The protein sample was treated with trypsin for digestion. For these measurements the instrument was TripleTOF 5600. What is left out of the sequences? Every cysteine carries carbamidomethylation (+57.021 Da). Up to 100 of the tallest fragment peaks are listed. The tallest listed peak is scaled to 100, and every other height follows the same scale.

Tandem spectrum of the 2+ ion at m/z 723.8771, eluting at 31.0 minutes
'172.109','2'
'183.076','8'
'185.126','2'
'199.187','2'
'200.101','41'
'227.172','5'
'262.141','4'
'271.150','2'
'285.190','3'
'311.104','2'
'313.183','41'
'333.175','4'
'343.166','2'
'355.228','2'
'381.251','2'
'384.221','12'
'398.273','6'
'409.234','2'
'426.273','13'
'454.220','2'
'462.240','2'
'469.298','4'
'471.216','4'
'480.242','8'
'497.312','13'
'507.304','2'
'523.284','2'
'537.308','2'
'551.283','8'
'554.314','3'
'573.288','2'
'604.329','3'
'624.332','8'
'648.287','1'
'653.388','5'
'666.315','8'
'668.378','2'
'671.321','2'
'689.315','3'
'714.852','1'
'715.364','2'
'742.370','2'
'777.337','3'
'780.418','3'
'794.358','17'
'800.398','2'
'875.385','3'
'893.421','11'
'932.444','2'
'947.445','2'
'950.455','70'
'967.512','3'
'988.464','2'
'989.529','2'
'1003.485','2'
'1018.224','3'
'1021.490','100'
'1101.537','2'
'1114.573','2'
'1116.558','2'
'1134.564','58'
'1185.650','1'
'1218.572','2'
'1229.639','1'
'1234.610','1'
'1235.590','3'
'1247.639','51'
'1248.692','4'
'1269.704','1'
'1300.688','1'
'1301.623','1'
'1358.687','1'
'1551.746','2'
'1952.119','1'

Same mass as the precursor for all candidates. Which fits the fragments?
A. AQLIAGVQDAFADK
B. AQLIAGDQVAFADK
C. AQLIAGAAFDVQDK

A - AQLIAGVQDAFADK. Matched b and y ions by option: 22 for A, 19 for B and 14 for C.

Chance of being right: 99%
Matched peaks: {"262.141": "y2 +DK", "333.175": "y3 +A", "480.242": "y4 +F", "551.283": "y5 +A", "666.315": "y6 +D", "794.358": "y7 +Q", "893.421": "y8 +V", "950.455": "y9 +G", "1021.490": "y10 +A", "1134.564": "y11 +I", "1247.639": "y12 +L", "624.332": "y12++", "200.101": "b2 +AQ", "313.183": "b3 +L", "426.273": "b4 +I", "497.312": "b5 +A", "554.314": "b6 +G", "653.388": "b7 +V", "967.512": "b10 +QDA", "1114.573": "b11 +F", "1185.650": "b12 +A", "1300.688": "b13 +D", "462.240": "y4-H2O", "648.287": "y6-H2O", "777.337": "y7-NH3", "932.444": "y9-H2O", "1003.485": "y10-H2O", "1116.558": "y11-H2O", "1229.639": "y12-H2O", "1358.687": "y13-NH3", "183.076": "b2-NH3", "409.234": "b4-NH3", "537.308": "b6-NH3", "172.109": "a2", "285.190": "a3", "398.273": "a4", "714.852": "p-H2O++", "715.364": "p-NH3++", "185.126": "internal IA", "227.172": "internal LI", "355.228": "internal QLI"}